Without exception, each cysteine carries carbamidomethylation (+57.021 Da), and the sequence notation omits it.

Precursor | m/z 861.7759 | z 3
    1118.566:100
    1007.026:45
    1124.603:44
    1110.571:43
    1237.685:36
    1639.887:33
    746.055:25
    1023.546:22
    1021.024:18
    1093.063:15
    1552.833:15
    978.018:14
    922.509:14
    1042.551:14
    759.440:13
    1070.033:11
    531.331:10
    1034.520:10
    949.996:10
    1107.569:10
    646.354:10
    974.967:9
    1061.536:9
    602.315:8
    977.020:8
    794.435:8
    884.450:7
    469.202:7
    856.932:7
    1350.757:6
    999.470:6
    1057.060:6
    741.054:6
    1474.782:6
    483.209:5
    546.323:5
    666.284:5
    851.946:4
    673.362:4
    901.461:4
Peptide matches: {"FSLPADNAQSW[Oxidation]LLTTYLDKDIR": "fairly confident"}
Modifications: oxidation on W11; Formula: C117H179N29O37; Monoisotopic mass: 2582.3017 Da; Mass error: +1.6 ppm; Intensity explained: 58%; Bonds covered: 15 of 21; Order not shown by the fragments: F1-L3, N7-A8, K19-R22
Explained peaks:
469.20,int. PADNA
531.33,y4
646.35,y5
759.44,y6
884.45,y14(2+)
922.51,y7
977.02,y16(2+)
1023.55,y8
1034.52,y17(2+)
1061.54,y18-NH3(2+)
1070.03,y18(2+)
1107.57,y9-NH3
1118.57,y19(2+)
1124.60,y9
1237.69,y10
1350.76,y11
1552.83,y12
1639.89,y13

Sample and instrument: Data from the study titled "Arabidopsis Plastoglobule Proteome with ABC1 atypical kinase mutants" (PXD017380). In terms of species, the sample is from Arabidopsis thaliana. Proteins were proteolysed with trypsin. Which instrument? Q Exactive.